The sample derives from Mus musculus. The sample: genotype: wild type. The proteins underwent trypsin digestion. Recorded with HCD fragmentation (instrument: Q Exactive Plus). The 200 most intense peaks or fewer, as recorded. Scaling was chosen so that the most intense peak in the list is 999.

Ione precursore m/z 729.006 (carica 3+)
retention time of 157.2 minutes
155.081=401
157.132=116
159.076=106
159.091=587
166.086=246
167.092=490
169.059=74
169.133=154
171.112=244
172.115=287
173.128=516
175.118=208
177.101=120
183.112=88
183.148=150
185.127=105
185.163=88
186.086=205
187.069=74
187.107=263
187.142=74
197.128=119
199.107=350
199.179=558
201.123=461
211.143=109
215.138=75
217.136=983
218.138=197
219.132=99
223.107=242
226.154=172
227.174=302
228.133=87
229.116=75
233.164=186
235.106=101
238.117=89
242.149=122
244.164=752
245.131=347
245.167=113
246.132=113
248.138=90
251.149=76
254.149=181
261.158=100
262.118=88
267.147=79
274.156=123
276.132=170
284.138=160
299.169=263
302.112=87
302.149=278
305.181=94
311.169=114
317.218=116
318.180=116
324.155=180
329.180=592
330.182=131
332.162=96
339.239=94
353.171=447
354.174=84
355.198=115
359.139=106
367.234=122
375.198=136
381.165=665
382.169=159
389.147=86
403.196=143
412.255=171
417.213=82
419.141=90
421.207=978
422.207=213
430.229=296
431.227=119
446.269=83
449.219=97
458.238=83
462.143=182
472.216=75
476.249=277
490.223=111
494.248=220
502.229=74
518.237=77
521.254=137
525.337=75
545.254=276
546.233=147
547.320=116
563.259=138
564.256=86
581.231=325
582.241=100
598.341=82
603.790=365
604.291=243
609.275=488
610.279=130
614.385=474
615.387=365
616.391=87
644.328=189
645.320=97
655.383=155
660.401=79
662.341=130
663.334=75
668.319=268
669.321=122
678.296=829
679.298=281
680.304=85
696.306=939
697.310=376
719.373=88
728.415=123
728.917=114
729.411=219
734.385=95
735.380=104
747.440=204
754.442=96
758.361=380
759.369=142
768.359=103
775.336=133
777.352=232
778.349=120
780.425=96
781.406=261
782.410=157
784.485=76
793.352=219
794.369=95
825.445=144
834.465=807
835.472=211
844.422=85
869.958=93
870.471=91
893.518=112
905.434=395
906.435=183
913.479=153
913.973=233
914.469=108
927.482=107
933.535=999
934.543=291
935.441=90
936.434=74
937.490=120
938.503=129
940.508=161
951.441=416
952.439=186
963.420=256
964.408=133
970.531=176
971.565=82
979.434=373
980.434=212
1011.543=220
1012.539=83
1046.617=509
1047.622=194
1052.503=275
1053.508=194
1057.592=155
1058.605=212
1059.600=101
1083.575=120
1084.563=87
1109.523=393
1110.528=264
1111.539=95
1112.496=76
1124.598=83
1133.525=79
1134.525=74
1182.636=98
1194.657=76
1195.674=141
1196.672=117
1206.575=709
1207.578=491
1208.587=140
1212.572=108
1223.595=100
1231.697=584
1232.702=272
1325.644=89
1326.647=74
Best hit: H(cam)WLDSPWPGFFNVDGEPK - 50% or (cam)-HWLDSPWPGFFNVDGEPK - 20%
Same sequence; the site is what is uncertain.
Measured neutral mass: 2183.996 Da
Ion assignments (best match): 244.164 [y2], 187.107 [y3(2+)], 430.229 [y4], 545.254 [y5], 644.328 [y6], 758.361 [y7], 905.434 [y8], 1052.503 [y9], 1109.523 [y10], 1206.575 [y11], 603.790 [y11(2+)], 381.165 [b2], 494.248 [b3], 609.275 [b4], 696.306 [b5], 793.352 [b6], 979.434 [b7], 490.223 [b7(2+)], 226.154 [y2-H2O], 355.198 [y3-H2O], 518.237 [y9-NH3(2+)], 678.296 [b5-H2O], 167.092 [a1], 353.171 [a2], 951.441 [a7], 302.149 [int(PGF)], 449.219 [int(PGFF)], 502.229 [int(WLDS)], 563.259 [int(PGFFN)], 159.091 [Imm-W], 245.167 [y2 isotope], 354.174 [a2 isotope], 382.169 [b2 isotope], 604.291 [y11(2+) isotope], 610.279 [b4 isotope], 679.298 [b5-H2O isotope], 680.304 [b5-H2O 2nd isotope], 697.310 [b5 isotope], 759.369 [y7 isotope], 906.435 [y8 isotope], 952.439 [a7 isotope], 980.434 [b7 isotope], 1053.508 [y9 isotope], 1110.528 [y10 isotope], 1111.539 [y10 2nd isotope], 1207.578 [y11 isotope], 1208.587 [y11 2nd isotope]